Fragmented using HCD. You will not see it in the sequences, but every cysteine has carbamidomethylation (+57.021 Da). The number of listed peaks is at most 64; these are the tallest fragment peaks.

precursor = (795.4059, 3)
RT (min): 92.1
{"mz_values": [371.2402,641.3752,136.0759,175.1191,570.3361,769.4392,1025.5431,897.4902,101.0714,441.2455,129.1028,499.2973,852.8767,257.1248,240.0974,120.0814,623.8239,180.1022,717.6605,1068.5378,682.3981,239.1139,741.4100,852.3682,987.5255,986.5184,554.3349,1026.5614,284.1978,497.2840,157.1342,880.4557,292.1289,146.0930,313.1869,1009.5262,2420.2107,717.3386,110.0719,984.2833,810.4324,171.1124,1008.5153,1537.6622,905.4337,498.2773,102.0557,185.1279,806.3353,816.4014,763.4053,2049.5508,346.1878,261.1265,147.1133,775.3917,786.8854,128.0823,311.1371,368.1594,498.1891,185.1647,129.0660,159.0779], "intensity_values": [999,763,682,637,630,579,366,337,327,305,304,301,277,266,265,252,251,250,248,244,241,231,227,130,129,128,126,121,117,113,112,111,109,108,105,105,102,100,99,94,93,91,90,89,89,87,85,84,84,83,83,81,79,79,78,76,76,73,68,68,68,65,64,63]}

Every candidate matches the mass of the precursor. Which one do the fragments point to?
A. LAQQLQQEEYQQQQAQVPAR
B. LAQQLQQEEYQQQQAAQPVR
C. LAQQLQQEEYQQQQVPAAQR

Answer: B
Matched ions (b and y): 13 for A, 15 for B and 12 for C.

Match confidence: 0.99
Marked peaks:
| m/z | ion |
|---|---|
| 101.0714 | immonium Q |
| 102.0557 | immonium E |
| 136.0759 | immonium Y |
| 157.1342 | a2 |
| 175.1191 | y1 |
| 185.1279 | b2 |
| 257.1248 | internal QQ |
| 292.1289 | internal YQ |
| 313.1869 | b3 |
| 371.2402 | y3 |
| 441.2455 | b4 |
| 499.2973 | y4 |
| 554.3349 | b5 |
| 570.3361 | y5 |
| 641.3752 | y6 |
| 682.3981 | b6 |
| 769.4392 | y7 |
| 810.4324 | b7 |
| 880.4557 | y8-NH3 |
| 897.4902 | y8 |
| 1008.5153 | y9-NH3 |
| 1009.5262 | y9-NH3 isotope |
| 1025.5431 | y9 |
| 1068.5378 | b9 |